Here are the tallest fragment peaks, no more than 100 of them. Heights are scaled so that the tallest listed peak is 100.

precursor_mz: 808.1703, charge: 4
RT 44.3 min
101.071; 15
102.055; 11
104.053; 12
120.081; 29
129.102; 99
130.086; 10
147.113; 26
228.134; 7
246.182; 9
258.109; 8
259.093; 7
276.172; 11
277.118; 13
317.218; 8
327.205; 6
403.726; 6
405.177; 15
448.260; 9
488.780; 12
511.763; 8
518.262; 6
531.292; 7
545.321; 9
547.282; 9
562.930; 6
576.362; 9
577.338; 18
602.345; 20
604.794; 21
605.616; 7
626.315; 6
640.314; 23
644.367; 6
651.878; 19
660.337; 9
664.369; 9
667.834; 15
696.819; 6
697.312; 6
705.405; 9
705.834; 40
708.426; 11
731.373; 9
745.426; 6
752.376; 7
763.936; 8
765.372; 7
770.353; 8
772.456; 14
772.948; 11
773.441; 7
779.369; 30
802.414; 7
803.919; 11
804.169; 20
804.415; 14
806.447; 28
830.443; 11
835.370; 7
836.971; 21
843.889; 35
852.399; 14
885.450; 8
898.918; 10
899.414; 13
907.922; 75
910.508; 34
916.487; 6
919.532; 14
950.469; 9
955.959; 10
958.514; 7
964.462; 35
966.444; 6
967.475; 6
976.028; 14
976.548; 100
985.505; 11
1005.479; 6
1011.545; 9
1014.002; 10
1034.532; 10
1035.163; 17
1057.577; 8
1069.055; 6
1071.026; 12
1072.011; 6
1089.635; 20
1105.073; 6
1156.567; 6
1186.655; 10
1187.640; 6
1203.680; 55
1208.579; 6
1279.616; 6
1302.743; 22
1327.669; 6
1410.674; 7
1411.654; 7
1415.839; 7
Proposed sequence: KFSTISKDDADAMFEQLVNLGLTEKMAVK
Probability correct: 99%
Chemical formula: C142H233N35O46S2; Bond coverage: 24 of 28; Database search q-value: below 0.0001; From protein: DNA-directed RNA polymerase subunit Rpo4 (rpoF, Q6M126); Protein positions: 43-71; Protein's organism: Methanococcus maripaludis; Precursor neutral mass: 3228.652 Da; Order not shown by the fragments: S3-I5, K7-D9
Identified fragments:
* 101.07 = Imm-Q
* 102.06 = Imm-E
* 104.05 = Imm-M
* 120.08 = Imm-F
* 129.10 = y1-H2O
* 130.09 = y1-NH3
* 147.11 = y1
* 228.13 = int(NL)
* 246.18 = y2
* 258.11 = int(EQ)
* 276.17 = b2
* 277.12 = int(FE)
* 317.22 = y3
* 327.21 = int(LVN)
* 403.73 = y7^2
* 405.18 = int(FEQ)
* 448.26 = y4
* 488.78 = y9^2
* 511.76 = b9^2
* 518.26 = int(FEQL)
* 545.32 = y10^2
* 547.28 = b10^2
* 562.93 = b15^3
* 576.36 = y5
* 577.34 = b5
* 602.35 = y11^2
* 604.79 = b11^2
* 605.62 = b16^3
* 640.31 = b12^2
* 651.88 = y12^2
* 664.37 = b6
* 697.31 = b13-NH3^2
* 705.41 = y6
* 705.83 = b13^2
* 708.43 = y13^2
* 763.94 = y14-NH3^2
* 770.35 = b14-H2O^2
* 772.46 = y14^2
* 779.37 = b14^2
* 803.92 = precursor-NH3^4
* 804.17 = precursor-NH3^4 M+1
* 804.42 = precursor-NH3^4 M+2
* 806.45 = y7
* 835.37 = b15-NH3^2
* 836.97 = y15^2
* 843.89 = b15^2
* 885.45 = b24^3
* 898.92 = b16-H2O^2
* 899.41 = b16-NH3^2
* 907.92 = b16^2
* 910.51 = y16^2
* 919.53 = y8
* 955.96 = b17-NH3^2
* 964.46 = b17^2
* 976.03 = y17^2
* 976.55 = y9
* 985.51 = y27^3
* 1011.55 = y18^2
* 1014.00 = b18^2
* 1034.53 = y28^3
* 1069.06 = y19^2
* 1071.03 = b19^2
* 1089.64 = y10
* 1186.66 = y11-NH3
* 1203.68 = y11
* 1208.58 = b11
* 1279.62 = b12
* 1302.74 = y12
* 1327.67 = b24^2
* 1410.67 = b13
* 1415.84 = y13

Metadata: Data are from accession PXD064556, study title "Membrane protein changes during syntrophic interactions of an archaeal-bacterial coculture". The study covers Nitratidesulfovibrio vulgaris str. Hildenborough and Methanococcus maripaludis S2. Experimental condition: treatment: monoculture; material: whole cells; medium: CCMA medium, anaerobic, 37 °C; time: stationary phase. The digesting enzyme was trypsin. Mass spectrometer: Orbitrap Exploris 480. Fragmentation method: HCD.